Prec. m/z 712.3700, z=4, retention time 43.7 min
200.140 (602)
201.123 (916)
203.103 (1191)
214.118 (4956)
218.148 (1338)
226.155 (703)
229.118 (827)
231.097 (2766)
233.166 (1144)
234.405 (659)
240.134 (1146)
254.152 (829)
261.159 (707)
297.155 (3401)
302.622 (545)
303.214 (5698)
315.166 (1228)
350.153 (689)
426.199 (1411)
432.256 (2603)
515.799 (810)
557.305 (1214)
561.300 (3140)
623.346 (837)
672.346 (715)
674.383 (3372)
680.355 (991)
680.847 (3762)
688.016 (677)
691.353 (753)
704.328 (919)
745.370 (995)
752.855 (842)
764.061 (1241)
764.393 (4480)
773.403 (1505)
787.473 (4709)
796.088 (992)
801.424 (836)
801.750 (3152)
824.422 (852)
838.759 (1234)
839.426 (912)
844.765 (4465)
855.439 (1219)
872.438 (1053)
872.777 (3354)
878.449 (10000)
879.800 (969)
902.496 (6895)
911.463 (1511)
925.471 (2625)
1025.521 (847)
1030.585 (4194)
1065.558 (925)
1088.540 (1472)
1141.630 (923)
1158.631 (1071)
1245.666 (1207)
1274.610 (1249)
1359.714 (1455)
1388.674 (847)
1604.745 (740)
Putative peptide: [Carbamyl]-AVTELGRPAAEYWNSQKDILEEKR, probability 0.99
Monoisotopic mass: 2845.4359 Da
Precursor mass error: +5.3 ppm
Matched intensity: 69%
Bond coverage: 16 of 23
Taxon: Homo sapiens
Stretches of unproven order: G6-Y12, K23-R24
Peak labels:
y2 +KR 303.214
y3 +E 432.256
y4 +E 561.300
y5 +L 674.383
y6 +I 787.473
y7 +D 902.496
y8 +K 1030.585
y8^2 515.799
y9 +Q 1158.631
y10 +S 1245.666
y10^2 623.346
y11 +N 1359.714
y11^2 680.355
y12^2 +W 773.403
y19^3 764.061
y20^3 +L 801.750
y21^3 +E 844.765
y22^3 +T 878.449
y23^3 +V 911.463
b2 +[Carbamyl]-AV 214.118
b3 +T 315.166
y9-NH3 1141.630
y12-H2O^2 764.393
b3-H2O 297.155
b4-H2O 426.199
internal VT 201.123
internal TE-CO 203.103
internal DI 229.118
internal TE 231.097
internal PAA 240.134
internal YW 350.153

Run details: Species sampled: Homo sapiens. For digestion, trypsin was used. Fragmentation technique: HCD.